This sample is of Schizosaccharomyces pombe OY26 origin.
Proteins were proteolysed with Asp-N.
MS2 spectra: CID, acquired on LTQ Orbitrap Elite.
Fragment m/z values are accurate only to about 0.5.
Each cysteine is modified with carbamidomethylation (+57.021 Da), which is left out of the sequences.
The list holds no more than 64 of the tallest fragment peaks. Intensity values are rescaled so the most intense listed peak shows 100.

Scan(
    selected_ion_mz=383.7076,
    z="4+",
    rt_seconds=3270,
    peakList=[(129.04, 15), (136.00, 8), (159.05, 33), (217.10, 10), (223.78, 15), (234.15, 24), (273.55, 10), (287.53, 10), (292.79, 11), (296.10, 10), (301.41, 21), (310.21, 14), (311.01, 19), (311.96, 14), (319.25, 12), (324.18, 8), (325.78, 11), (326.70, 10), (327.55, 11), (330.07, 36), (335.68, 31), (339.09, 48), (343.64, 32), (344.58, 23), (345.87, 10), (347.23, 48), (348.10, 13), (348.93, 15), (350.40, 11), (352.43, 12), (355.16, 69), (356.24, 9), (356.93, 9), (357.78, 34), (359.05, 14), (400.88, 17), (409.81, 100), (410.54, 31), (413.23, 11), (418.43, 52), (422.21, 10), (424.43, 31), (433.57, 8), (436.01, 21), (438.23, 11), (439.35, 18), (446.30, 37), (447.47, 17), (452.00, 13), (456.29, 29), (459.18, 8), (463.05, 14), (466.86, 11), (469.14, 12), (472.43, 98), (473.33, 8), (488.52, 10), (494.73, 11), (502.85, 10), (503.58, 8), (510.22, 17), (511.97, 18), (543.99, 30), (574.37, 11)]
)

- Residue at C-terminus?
  Lysine (K)

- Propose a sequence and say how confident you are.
  DM[Oxidation]KHWPFKVISK (confidence 98%)

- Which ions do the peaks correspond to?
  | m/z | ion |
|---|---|
| 159.05 | W immonium |
| 234.15 | y2 |
| 335.68 | y8(3+) |
| 347.23 | y3 |
| 357.78 | b5(2+) |
| 409.81 | y7(2+) |
| 446.30 | y4 |
| 502.85 | y8(2+) |
| 510.22 | b4-H2O |
| 543.99 | b8(2+) |
| 574.37 | y5 |

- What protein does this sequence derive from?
  Probable heat shock protein ssa2 (ssa2, O59855), residues 84 to 95.

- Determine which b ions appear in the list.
  b5 and b8.

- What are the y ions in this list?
  y2, y3, y4, y5, y7 and y8.

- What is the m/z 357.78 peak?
  At m/z 357.78 the ion is b5(2+), which denotes the first 5 residues (DMKHW), charge 2+.